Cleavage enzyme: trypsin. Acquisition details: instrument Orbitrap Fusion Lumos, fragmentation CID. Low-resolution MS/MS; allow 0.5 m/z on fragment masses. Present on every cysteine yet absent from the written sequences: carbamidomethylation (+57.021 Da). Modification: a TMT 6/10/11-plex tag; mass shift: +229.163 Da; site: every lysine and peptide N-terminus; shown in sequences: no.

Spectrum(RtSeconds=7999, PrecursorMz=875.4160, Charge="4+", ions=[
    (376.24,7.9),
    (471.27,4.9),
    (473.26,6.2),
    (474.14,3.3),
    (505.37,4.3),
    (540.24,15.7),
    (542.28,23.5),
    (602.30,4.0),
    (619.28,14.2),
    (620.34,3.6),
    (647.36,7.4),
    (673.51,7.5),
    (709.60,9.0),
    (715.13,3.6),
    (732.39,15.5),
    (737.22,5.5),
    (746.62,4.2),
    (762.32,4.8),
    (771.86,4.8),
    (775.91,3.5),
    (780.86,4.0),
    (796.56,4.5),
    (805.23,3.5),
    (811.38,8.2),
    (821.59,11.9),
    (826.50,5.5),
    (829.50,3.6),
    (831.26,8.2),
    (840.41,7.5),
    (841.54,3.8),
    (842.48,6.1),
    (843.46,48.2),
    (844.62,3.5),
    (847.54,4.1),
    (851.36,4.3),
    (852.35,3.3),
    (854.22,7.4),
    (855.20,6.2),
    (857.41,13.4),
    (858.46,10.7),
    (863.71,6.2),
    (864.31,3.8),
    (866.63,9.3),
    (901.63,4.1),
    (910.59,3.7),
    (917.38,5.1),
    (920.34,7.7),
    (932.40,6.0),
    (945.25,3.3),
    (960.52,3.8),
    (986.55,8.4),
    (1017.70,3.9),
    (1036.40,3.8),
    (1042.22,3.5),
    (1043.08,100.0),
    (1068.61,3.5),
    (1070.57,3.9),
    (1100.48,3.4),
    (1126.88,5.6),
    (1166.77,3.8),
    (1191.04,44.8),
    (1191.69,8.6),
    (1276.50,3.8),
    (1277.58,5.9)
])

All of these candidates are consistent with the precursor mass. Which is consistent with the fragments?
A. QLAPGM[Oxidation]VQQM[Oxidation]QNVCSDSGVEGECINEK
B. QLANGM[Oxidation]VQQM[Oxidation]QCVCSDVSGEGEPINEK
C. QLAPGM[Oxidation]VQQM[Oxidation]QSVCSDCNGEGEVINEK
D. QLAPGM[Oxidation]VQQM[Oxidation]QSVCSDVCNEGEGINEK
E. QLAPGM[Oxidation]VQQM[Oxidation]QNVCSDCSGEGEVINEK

The answer is C. How many b and y ions match? 10 for A, 8 for B, 15 for C, 11 for D and 13 for E.

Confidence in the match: very strong, 98%
Peaks accounted for: 376.24 y1, 471.27 b2, 505.37 y2, 542.28 b3, 619.28 y3, 620.34 y3 13C, 732.39 y4, 821.59 b13-H2O++, 840.41 y13++, 843.46 b6, 844.62 b6 13C, 920.34 y14++, 960.52 y6, 1070.57 b8